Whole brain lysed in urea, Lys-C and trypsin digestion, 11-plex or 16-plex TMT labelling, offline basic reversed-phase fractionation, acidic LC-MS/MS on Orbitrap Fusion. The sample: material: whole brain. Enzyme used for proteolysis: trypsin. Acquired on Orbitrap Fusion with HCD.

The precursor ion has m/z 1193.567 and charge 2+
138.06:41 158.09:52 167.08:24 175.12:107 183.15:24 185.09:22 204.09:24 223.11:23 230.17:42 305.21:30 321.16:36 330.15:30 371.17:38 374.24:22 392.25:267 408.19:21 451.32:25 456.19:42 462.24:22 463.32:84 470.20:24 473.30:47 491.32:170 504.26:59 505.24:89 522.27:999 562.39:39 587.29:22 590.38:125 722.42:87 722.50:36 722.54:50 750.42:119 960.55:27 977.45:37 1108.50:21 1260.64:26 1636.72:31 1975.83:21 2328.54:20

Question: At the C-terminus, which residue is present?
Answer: The residue is arginine (R).

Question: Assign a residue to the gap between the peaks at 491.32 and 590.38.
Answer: Gap of 99.06 observed, consistent with residue mass 99.07 for valine (V).

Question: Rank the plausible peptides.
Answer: (+304.21)-SVVC(+57.02)PIC(+57.02)ASMPWGDPSYR
Estimated confidence: very high, 99%

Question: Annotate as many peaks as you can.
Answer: y4 = 522.27; b1 = 392.25; b2 = 491.32; b3 = 590.38; b4 = 750.42; y1 = 175.12; y4-17 = 505.24; a4 = 722.42; a2 = 463.32; y4-18 = 504.26; y1-17 = 158.09; b2-18 = 473.30; int(PWGD) = 456.19; a3 = 562.39; int(C(+57.02)PI) = 371.17; y8 = 977.45; y2-17 = 321.16; y14 = 1636.72; whole tag = 305.21; b6 = 960.55; b9-18 = 1260.64; int(PS-18) = 167.08; int(PS) = 185.09; y3-17 = 408.19

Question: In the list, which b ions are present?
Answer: b1, b2, b3, b4 and b6.